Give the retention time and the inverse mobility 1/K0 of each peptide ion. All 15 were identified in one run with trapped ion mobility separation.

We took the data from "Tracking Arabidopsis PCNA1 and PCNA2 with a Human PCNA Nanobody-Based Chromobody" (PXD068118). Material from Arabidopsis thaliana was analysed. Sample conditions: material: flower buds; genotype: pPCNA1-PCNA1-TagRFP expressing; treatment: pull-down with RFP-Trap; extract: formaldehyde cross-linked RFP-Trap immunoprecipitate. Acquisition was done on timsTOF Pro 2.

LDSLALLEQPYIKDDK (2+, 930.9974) RT 60.0 min; 1/K0 = 1.215
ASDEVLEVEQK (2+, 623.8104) RT 22.6 min; 1/K0 = 0.904
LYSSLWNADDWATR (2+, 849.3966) RT 62.6 min; 1/K0 = 1.051
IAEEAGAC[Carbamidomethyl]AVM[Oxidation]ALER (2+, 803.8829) RT 38.5 min; 1/K0 = 1.019
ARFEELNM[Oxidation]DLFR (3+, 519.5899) RT 47.7 min; 1/K0 = 0.793
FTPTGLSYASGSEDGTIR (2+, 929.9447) RT 39.0 min; 1/K0 = 1.090
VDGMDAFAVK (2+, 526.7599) RT 37.5 min; 1/K0 = 0.839
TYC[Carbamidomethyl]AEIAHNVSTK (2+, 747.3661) RT 17.5 min; 1/K0 = 1.012
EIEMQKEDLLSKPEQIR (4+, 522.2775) RT 36.0 min; 1/K0 = 0.855
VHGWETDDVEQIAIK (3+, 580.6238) RT 43.9 min; 1/K0 = 0.814
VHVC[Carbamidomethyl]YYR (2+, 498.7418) RT 15.0 min; 1/K0 = 0.843
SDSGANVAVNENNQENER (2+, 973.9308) RT 12.7 min; 1/K0 = 1.077
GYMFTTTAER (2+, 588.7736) RT 28.8 min; 1/K0 = 0.899
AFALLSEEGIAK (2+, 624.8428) RT 55.1 min; 1/K0 = 0.937
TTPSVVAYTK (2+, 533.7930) RT 21.4 min; 1/K0 = 0.843